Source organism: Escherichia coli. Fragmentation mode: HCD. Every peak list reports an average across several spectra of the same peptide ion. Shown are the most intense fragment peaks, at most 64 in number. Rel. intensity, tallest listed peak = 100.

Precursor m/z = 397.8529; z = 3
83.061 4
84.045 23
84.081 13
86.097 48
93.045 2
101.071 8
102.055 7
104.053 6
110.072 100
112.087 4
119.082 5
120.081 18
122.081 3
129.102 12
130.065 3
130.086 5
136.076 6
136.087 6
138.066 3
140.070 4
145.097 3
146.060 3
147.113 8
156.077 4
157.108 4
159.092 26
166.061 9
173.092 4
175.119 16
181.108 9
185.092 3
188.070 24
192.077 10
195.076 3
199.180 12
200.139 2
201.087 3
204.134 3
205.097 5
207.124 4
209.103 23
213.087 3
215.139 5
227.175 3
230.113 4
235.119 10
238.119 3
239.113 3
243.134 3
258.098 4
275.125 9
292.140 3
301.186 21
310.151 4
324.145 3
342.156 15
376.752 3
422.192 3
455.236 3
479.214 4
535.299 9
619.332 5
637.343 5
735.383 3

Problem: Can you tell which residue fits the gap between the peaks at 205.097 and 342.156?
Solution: Peak-to-peak difference 137.059; matches histidine (H), residue mass 137.059.

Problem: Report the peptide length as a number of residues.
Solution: It contains 9 residues.

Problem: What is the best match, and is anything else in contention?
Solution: AHTQQFHHW - very high

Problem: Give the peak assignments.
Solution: y1 +W at 205.10, y2 +H at 342.16, y3 +H at 479.21, b2 +AH at 209.10, b3 +T at 310.15, y2-H2O at 324.15, b3-H2O at 292.14, b5-NH3^2 at 275.13, a2 at 181.11, int(FHH) at 422.19, immonium Q-NH3 at 84.05, immonium Q at 101.07, immonium H at 110.07, immonium F at 120.08, immonium W at 159.09

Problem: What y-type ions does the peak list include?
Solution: y1, y2 and y3.

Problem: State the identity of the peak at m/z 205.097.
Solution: m/z: 205.097 | Ion: y1 | Description: the last residue (W), charge 1+

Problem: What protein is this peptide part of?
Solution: Ribosomal RNA small subunit methyltransferase C (rsmC, P39406), residues 44 to 52.

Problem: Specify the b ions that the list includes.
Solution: b2 and b3.